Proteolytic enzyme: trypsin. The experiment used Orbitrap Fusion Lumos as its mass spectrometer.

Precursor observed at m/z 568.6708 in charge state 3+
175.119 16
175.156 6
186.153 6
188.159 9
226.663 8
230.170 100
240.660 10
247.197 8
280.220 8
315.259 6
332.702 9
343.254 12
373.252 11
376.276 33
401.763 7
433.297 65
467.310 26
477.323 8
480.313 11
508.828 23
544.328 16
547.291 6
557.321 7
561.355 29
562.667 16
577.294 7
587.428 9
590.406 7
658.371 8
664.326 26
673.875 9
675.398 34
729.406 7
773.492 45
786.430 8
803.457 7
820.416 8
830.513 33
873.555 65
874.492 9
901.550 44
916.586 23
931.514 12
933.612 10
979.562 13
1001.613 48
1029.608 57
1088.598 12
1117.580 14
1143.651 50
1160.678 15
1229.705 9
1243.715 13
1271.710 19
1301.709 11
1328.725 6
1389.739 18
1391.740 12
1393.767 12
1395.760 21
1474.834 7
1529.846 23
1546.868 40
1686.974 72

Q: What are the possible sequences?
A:
  (tmt)-K(tmt)GEGAQNQGK(tmt) (99%)

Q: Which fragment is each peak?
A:
* 376.28 = y1
* 433.30 = y2
* 561.36 = y3
* 675.40 = y4
* 803.46 = y5
* 874.49 = y6
* 931.51 = y7
* 1117.58 = y9
* 587.43 = b1
* 773.49 = b3
* 830.51 = b4
* 901.55 = b5
* 1029.61 = b6
* 1143.65 = b7
* 1271.71 = b8
* 1328.73 = b9
* 544.33 = y3-NH3
* 658.37 = y4-NH3
* 786.43 = y5-NH3
* 873.56 = a5
* 1001.61 = a6
* 1243.72 = a8
* 562.67 = p-H2O+++
* 230.17 = whole tag

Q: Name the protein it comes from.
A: Ribosome-binding protein 1 (Rrbp1, Q99PL5), residues 210 to 219.

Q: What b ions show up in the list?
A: b1, b3, b4, b5, b6, b7, b8 and b9.

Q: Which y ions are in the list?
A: y1, y2, y3, y4, y5, y6, y7 and y9.

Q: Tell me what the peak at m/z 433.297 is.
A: Identity of m/z 433.297: y2 - the last 2 residues (GK), charge 1+.